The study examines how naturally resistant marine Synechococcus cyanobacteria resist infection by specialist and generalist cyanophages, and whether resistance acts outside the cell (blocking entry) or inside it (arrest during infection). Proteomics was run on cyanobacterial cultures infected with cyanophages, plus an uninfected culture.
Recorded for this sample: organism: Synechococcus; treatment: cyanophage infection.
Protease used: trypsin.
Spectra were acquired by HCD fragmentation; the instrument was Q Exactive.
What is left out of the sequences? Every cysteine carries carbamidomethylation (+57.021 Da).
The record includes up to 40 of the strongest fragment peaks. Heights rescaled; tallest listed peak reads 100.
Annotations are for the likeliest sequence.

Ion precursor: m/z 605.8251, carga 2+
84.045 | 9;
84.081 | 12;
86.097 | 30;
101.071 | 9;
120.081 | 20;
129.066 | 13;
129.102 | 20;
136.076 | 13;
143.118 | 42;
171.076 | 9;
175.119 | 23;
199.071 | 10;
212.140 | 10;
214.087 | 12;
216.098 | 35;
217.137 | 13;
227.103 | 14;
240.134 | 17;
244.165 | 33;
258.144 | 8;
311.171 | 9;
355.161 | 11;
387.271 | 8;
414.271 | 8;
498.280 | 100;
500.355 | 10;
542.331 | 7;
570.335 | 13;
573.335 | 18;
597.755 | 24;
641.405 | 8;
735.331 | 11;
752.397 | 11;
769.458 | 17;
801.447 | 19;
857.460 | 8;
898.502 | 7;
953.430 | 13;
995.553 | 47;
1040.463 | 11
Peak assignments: 244.165: y2, 414.271: y4, 542.331: y5, 641.405: y6, 769.458: y7, 898.502: y8, 995.553: y9, 498.280: y9++, 216.098: b2, 129.102: y1-H2O, 199.071: b2-NH3, 227.103: internal PE, 355.161: internal PEQ, 84.045: E-H2O immonium, 84.081: K-NH3 immonium, 86.097: L/I immonium, 101.071: Q immonium
Best match: TNPEQVQGLPK, 99%
Mods: none
Calculated mass: 1209.6354 Da
Precursor mass error: +0.2 ppm
Cleavages seen: 7 of 10
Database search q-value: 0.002
Measured neutral mass: 1209.636 Da